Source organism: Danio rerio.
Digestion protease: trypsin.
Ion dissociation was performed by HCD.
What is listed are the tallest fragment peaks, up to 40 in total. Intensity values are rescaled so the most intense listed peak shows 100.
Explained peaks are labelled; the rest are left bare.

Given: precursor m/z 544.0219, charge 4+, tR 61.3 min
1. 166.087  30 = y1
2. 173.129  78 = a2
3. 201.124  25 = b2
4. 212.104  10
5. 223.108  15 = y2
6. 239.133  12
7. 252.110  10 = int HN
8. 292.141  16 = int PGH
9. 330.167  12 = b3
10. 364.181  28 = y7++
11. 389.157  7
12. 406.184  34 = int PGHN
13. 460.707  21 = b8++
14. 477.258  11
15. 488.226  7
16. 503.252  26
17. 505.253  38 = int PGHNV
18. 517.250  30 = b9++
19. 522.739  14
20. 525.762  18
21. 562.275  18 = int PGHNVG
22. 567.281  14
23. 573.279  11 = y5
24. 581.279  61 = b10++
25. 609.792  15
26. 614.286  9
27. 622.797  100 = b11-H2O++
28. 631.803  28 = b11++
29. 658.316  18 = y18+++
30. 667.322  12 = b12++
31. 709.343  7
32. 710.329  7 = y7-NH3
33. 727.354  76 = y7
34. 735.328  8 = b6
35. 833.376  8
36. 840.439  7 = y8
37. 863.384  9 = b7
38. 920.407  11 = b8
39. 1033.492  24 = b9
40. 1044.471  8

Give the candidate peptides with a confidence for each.
SIEMHHQGLQTALPGHNVGF
Confidence: very strong